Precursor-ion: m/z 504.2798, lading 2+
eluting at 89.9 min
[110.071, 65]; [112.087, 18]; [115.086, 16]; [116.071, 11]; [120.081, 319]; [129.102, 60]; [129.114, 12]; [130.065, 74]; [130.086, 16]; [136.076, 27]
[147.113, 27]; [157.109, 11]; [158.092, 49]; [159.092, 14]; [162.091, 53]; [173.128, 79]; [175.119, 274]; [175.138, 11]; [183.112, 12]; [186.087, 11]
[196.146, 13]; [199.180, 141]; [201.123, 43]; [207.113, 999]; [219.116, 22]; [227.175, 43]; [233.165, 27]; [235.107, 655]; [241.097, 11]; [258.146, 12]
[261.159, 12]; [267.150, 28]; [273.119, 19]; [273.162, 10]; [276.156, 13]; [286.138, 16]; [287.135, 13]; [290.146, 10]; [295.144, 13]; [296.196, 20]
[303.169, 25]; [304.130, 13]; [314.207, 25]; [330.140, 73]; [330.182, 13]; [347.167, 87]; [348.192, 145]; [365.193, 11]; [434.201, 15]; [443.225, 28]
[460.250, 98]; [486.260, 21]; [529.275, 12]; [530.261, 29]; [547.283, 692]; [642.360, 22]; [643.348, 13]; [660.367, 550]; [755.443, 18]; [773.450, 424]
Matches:
* SFLISIGDR [secure, 99%]
Mods: none
Calculated mass: 1006.5447 Da
Intensity explained: 89%
Taxon: Cupriavidus metallidurans
Measured neutral mass: 1006.545 Da
Order not fixed by the main ion series: S1-F2
Annotated peaks:
[110.071, 65] none; [112.087, 18] immonium R-17; [115.086, 16] none; [116.071, 11] none; [120.081, 319] immonium F; [129.102, 60] none; [129.114, 12] immonium R; [130.065, 74] none; [130.086, 16] none; [136.076, 27] none
[147.113, 27] none; [157.109, 11] y1-18; [158.092, 49] y1-17; [159.092, 14] none; [162.091, 53] none; [173.128, 79] int IS-28; [175.119, 274] y1; [175.138, 11] none; [183.112, 12] int IS-18; [186.087, 11] none
[196.146, 13] none; [199.180, 141] int LI-28; [201.123, 43] int IS; [207.113, 999] a2; [219.116, 22] none; [227.175, 43] int LI; [233.165, 27] int FL-28; [235.107, 655] b2; [241.097, 11] none; [258.146, 12] int SIG
[261.159, 12] int FL; [267.150, 28] none; [273.119, 19] y2-17; [273.162, 10] none; [276.156, 13] none; [286.138, 16] int IGD; [287.135, 13] none; [290.146, 10] y2; [295.144, 13] none; [296.196, 20] int LIS-18
[303.169, 25] none; [304.130, 13] none; [314.207, 25] int LIS; [330.140, 73] y3-17; [330.182, 13] b3-18; [347.167, 87] y3; [348.192, 145] b3; [365.193, 11] none; [434.201, 15] none; [443.225, 28] y4-17
[460.250, 98] y4; [486.260, 21] none; [529.275, 12] y5-18; [530.261, 29] y5-17; [547.283, 692] y5; [642.360, 22] y6-18; [643.348, 13] none; [660.367, 550] y6; [755.443, 18] y7-18; [773.450, 424] y7

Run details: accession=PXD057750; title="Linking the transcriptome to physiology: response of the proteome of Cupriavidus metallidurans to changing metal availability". Derived from Cupriavidus metallidurans CH34. Cleavage enzyme: trypsin. Spectra were acquired by HCD fragmentation; the instrument was Orbitrap Exploris 480.